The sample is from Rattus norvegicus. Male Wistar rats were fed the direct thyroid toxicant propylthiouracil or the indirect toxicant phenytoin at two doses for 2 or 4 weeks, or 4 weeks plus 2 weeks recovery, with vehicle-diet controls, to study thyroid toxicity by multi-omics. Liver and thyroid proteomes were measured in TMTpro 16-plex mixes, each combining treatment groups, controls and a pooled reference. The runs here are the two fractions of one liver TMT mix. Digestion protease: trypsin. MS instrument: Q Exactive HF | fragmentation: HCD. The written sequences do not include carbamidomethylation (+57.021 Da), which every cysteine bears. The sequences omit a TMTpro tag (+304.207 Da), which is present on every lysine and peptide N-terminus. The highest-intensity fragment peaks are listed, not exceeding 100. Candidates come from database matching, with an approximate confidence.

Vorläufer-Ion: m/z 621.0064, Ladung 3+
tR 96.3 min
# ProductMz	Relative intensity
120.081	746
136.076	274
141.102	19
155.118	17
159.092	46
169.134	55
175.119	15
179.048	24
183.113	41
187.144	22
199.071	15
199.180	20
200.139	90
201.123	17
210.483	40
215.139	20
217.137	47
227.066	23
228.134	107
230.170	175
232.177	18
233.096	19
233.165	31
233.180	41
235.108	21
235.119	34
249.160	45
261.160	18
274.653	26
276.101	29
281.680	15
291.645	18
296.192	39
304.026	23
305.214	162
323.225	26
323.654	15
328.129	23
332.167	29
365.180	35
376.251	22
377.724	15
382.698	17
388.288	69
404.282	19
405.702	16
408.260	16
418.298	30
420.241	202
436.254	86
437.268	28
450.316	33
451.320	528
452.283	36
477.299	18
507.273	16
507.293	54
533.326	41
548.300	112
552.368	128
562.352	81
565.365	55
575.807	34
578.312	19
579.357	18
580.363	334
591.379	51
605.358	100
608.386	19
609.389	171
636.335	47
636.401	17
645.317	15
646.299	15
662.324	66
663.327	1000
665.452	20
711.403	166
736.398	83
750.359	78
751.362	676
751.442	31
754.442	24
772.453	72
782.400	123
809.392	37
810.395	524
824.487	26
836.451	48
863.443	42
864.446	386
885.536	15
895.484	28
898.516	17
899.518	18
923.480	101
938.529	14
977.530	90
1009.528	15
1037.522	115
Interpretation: DQDFLNLMEK
Reliability: confident, 99%
Also possible: none close
Mods: only the fixed ones; Chemical formula: C70[13C]14H135N15[15N]4O25S; Matched intensity: 52%; Cleavages seen: 9 of 9; Measured neutral mass: 1859.997 Da
Identified fragments: {"451.32": "y1", "580.36": "y2", "711.40": "y3", "824.49": "y4", "938.53": "y5", "420.24": "b1", "548.30": "b2", "663.33": "b3", "810.40": "b4", "923.48": "b5", "1037.52": "b6", "562.35": "y2-H2O", "281.68": "y2-H2O 2+", "645.32": "b3-H2O", "646.30": "b3-NH3", "782.40": "a4", "895.48": "a5", "1009.53": "a6", "200.14": "internal-LN-CO", "228.13": "internal-LN", "233.17": "internal-FL-CO", "261.16": "internal-FL", "120.08": "imm F", "305.21": "whole tag"}